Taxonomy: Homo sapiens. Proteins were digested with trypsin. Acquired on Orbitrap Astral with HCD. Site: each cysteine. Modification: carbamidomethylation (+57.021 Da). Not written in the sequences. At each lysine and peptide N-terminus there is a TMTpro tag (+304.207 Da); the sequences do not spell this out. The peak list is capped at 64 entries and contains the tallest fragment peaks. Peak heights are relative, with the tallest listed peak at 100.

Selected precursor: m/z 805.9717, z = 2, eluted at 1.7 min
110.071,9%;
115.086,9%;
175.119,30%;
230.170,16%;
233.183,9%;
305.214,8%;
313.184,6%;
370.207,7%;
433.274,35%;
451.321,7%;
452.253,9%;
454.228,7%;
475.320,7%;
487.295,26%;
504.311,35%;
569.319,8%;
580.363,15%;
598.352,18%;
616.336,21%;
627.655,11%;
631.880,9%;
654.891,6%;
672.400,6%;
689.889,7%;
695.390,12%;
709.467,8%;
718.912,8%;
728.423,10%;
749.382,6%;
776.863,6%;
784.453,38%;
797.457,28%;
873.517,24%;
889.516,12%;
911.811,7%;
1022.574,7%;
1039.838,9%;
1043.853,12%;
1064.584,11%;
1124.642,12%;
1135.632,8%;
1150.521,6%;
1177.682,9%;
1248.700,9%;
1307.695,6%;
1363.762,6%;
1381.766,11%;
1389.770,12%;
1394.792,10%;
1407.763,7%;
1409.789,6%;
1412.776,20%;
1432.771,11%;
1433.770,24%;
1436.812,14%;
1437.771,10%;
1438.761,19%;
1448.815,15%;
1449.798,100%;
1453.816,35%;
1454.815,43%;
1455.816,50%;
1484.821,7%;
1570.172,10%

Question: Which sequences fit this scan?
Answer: EKEEAIQR 98%

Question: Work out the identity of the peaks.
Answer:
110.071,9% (unassigned);
115.086,9% (unassigned);
175.119,30% (y(1));
230.170,16% (unassigned);
233.183,9% (unassigned);
305.214,8% (whole tag);
313.184,6% (unassigned);
370.207,7% (unassigned);
433.274,35% (unassigned);
451.321,7% (unassigned);
452.253,9% (unassigned);
454.228,7% (unassigned);
475.320,7% (unassigned);
487.295,26% (y(4));
504.311,35% (unassigned);
569.319,8% (unassigned);
580.363,15% (unassigned);
598.352,18% (b(5)^2+);
616.336,21% (y(5));
627.655,11% (unassigned);
631.880,9% (unassigned);
654.891,6% (b(6)^2+);
672.400,6% (unassigned);
689.889,7% (unassigned);
695.390,12% (unassigned);
709.467,8% (unassigned);
718.912,8% (b(7)^2+);
728.423,10% (unassigned);
749.382,6% (unassigned);
776.863,6% (unassigned);
784.453,38% (unassigned);
797.457,28% (parent-17^2+);
873.517,24% (unassigned);
889.516,12% (unassigned);
911.811,7% (unassigned);
1022.574,7% (unassigned);
1039.838,9% (unassigned);
1043.853,12% (unassigned);
1064.584,11% (unassigned);
1124.642,12% (b(4));
1135.632,8% (unassigned);
1150.521,6% (unassigned);
1177.682,9% (y(7));
1248.700,9% (unassigned);
1307.695,6% (unassigned);
1363.762,6% (unassigned);
1381.766,11% (unassigned);
1389.770,12% (unassigned);
1394.792,10% (unassigned);
1407.763,7% (unassigned);
1409.789,6% (unassigned);
1412.776,20% (unassigned);
1432.771,11% (unassigned);
1433.770,24% (unassigned);
1436.812,14% (b(7));
1437.771,10% (unassigned);
1438.761,19% (unassigned);
1448.815,15% (unassigned);
1449.798,100% (unassigned);
1453.816,35% (unassigned);
1454.815,43% (unassigned);
1455.816,50% (unassigned);
1484.821,7% (unassigned);
1570.172,10% (unassigned)

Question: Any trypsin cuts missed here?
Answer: It contains 1, located after K2.

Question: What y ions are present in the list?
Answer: y1, y4, y5 and y7.

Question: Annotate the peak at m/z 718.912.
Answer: Assignment for m/z 718.912: b(7)^2+, i.e. the first 7 residues (EKEEAIQ), charge 2+.